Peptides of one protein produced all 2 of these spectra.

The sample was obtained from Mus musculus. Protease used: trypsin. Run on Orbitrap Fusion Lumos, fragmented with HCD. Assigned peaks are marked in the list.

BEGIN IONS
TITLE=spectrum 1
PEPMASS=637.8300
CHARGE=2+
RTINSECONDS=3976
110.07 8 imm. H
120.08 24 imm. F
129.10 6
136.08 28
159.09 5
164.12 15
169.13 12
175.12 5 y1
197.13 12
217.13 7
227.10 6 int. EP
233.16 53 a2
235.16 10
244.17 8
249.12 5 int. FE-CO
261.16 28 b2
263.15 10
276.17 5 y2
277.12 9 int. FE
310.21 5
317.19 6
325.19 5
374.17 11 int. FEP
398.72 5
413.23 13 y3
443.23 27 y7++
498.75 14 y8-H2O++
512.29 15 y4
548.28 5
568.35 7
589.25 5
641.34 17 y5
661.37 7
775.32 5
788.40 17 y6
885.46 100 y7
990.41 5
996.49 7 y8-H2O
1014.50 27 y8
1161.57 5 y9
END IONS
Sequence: LFEPFEVHTR
How sure: 99%
Other possibilities: none close

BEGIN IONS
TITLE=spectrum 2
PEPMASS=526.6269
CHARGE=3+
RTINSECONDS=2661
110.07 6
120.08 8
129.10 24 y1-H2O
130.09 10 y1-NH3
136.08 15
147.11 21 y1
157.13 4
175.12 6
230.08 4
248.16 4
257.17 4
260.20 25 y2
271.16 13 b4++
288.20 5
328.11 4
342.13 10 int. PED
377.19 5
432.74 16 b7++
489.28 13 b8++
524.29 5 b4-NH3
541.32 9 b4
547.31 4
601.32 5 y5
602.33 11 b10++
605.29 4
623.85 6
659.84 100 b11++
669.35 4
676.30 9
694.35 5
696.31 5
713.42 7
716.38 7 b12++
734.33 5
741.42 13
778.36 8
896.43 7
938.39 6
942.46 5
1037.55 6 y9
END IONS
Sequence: RRVEPPELPEDLK
How sure: 99%
Other possibilities: none close

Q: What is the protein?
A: Protein THEM6 (Them6, Q80ZW2).

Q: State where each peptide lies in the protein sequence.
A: LFEPFEVHTR (113-122), RRVEPPELPEDLK (170-182).

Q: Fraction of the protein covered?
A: Covered: 23 of 207 residues = 11%.